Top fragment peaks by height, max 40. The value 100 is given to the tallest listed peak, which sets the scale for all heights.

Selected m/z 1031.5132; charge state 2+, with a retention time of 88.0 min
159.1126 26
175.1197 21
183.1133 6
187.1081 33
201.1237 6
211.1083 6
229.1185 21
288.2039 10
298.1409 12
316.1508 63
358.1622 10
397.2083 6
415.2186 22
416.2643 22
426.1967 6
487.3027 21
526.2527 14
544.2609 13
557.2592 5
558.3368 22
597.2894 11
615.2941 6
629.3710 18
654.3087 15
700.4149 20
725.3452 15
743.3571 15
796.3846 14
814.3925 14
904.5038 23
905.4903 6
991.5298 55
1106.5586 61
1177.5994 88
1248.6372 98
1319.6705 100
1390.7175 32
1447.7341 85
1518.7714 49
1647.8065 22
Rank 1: SVEVEAGAAAADSGFAAAAGALR
Posterior probability: 0.99
Mods: none
Elemental formula: C87H140N26O32
Share of listed intensity explained: 98%
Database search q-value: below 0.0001
Protein: TonB-dependent receptor (Pden_2610, A1B5A3)
Taxon: Paracoccus denitrificans
Residues whose order the peaks leave open: S1-V2, G14-F15, G20-A21
Labelled peaks:
1319.6705	y15
1248.6372	y14
1177.5994	y13
1447.7341	y17
316.1508	b3
1106.5586	y12
991.5298	y11
1518.7714	y18
187.1081	b2
1390.7175	y16
159.1126	a2
904.5038	y10
558.3368	y6
1647.8065	y19
416.2643	y4
415.2186	b4
229.1185	internal VE
487.3027	y5
175.1197	y1
700.4149	y8
629.3710	y7
654.3087	b7-18
725.3452	b8-18
743.3571	b8
796.3846	b9-18
814.3925	b9
526.2527	b5-18
544.2609	b5
298.1409	b3-18
597.2894	b6-18
288.2039	y2
358.1622	internal EVE
615.2941	b6
397.2083	b4-18
201.1237	internal VE-28
211.1083	internal VE-18

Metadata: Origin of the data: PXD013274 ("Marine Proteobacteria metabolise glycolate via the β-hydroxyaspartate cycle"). Sample species: Paracoccus denitrificans PD1222. Sample details: strain: PD1222; material: cells; time: mid-exponential phase; extract: SDS lysate, tryptic peptides (SP3). enzyme=trypsin. What were the spectra measured on? Q Exactive.